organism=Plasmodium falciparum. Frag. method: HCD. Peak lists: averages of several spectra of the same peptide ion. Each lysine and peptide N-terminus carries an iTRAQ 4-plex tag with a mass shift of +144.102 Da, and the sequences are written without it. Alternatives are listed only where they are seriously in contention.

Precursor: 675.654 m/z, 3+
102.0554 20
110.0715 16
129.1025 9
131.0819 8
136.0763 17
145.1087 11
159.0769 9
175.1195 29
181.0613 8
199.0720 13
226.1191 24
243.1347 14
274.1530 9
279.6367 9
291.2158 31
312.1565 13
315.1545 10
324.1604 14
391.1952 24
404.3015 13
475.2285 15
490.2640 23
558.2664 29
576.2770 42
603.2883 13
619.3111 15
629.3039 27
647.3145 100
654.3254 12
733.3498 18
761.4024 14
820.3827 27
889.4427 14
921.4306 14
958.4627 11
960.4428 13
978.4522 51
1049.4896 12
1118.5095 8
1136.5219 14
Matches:
1. ESNTALESAGTSNEVSER [0.99]
Modifications: only the fixed ones
Monoisotopic mass: 2023.9416 Da
Explained intensity: 72%
Source protein: Serine-repeat antigen protein 5 (SERA5, Q9TY95)
Organism: Plasmodium falciparum
Ions assigned:
175.1195  y1
391.1952  y3
490.2640  y4
619.3111  y5
733.3498  y6
820.3827  y7
921.4306  y8
978.4522  y9
1049.4896  y10
1136.5219  y11
274.1530  b1
475.2285  b3
576.2770  b4
647.3145  b5
889.4427  b7
960.4428  y9-H2O
1118.5095  y11-H2O
558.2664  b4-H2O
629.3039  b5-H2O
958.4627  b8-H2O
131.0819  internal SA-CO
159.0769  internal SA
243.1347  internal LE
102.0554  imm. E
145.1087  cleaved tag